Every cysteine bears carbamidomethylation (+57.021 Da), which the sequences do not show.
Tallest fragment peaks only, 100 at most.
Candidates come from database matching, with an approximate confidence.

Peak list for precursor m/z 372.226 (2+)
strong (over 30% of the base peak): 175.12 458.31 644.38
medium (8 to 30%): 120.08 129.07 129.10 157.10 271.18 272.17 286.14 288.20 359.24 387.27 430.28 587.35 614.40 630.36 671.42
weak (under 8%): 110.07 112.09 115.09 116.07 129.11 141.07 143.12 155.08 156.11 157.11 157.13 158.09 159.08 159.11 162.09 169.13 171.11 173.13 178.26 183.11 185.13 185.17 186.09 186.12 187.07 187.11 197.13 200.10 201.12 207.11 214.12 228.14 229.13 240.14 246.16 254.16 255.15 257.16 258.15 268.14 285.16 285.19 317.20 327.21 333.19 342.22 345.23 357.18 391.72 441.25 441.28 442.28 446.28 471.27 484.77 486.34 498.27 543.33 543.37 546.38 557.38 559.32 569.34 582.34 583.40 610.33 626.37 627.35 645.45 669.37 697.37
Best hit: VGEVAIR (prob. 99%)
Mods: none
Theoretical neutral mass: 742.4337 Da
Explained intensity: 56%
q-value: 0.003
Source protein: Urease subunit alpha (ureC, Q2K517)
Position in protein: 369-375
Organism: Rhizobium etli
Observed mass: 742.437 Da
Residues the ladder does not order: none
Annotation:
- Imm-R-NH3, 112.09
- a_2, 129.10
- internal VA-CO, 143.12
- b_2, 157.10
- y_1-H2O, 157.11
- internal AI-CO, 157.13
- y_1-NH3, 158.09
- internal GE-CO, 159.08
- internal VA, 171.11
- y_1, 175.12
- internal AI, 185.13
- internal GE, 187.07
- a_3, 258.15
- y_2-NH3, 271.18
- b_3, 286.14
- y_2, 288.20
- y_3-NH3, 342.22
- internal GEVA, 357.18
- y_3, 359.24
- y_4-NH3, 441.28
- y_4, 458.31
- y_5-H2O, 569.34
- y_5, 587.35
- y_6-H2O, 626.37
- y_6-NH3, 627.35
- y_6, 644.38

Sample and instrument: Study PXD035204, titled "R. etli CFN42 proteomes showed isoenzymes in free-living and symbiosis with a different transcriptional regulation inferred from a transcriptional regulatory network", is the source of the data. Organism of origin: Rhizobium etli CFN 42. Cells lysed in urea/CHAPS, reduced, alkylated with IAA, ethanol-precipitated, lysines chemically acetylated, trypsin-digested, SDC removed; nano-LC-MS/MS on Orbitrap, MaxQuant label-free identification. Sample conditions: strain: CFN42; material: bacteroids from root nodules; setting: symbiosis with Phaseolus vulgaris; time: 18 days post-inoculation. The proteins were cleaved with trypsin. Acquisition details: instrument LTQ, fragmentation HCD.